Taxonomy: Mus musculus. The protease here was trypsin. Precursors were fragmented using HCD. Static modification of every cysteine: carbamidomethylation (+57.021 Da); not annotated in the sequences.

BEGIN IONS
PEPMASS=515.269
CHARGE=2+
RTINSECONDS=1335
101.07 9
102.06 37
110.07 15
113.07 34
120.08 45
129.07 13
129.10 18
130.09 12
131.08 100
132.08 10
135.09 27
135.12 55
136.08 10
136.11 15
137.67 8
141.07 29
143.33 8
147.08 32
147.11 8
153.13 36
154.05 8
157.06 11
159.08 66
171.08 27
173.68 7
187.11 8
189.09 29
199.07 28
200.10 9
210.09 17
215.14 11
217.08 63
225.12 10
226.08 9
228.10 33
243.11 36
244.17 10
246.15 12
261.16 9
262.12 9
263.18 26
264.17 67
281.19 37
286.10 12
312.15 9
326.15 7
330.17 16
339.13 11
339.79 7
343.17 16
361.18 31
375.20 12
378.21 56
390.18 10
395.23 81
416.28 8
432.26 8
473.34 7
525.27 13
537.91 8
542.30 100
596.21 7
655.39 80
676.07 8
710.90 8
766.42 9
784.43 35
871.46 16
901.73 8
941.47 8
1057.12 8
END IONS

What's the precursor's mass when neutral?
The neutral mass is 1028.523 Da, from (m/z − 1.00728) × 2.

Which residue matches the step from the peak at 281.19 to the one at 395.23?
The observed gap, 114.04, agrees with the residue mass of asparagine (N), 114.04.

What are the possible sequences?
  ASSELFNQK(+6.02)	99%

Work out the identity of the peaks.
101.07: Q immonium; 102.06: E immonium; 120.08: F immonium; 131.08: a(2); 135.12: y(1)-H2O; 136.11: y(1)-NH3; 141.07: b(2)-H2O; 153.13: y(1); 159.08: b(2); 189.09: internal-SE-CO; 199.07: internal-SE-H2O; 217.08: internal-SE; 228.10: b(3)-H2O; 243.11: internal-NQ; 261.16: internal-LF; 262.12: internal-FN; 263.18: y(2)-H2O; 264.17: y(2)-NH3; 281.19: y(2); 312.15: internal-SEL-H2O; 330.17: internal-SEL; 375.20: internal-LFN; 378.21: y(3)-NH3; 390.18: internal-FNQ; 395.23: y(3); 525.27: y(4)-NH3; 542.30: y(4); 655.39: y(5); 766.42: y(6)-H2O; 784.43: y(6); 871.46: y(7); 941.47: y(8)-NH3

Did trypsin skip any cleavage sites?
It has none.

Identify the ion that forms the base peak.
Assignment for m/z 542.30: y(4), i.e. the last 4 residues (FNQK), charge 1+.

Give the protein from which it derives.
Hydroxymethylglutaryl-CoA synthase, cytoplasmic (Hmgcs1, Q8JZK9), residues 322 to 330.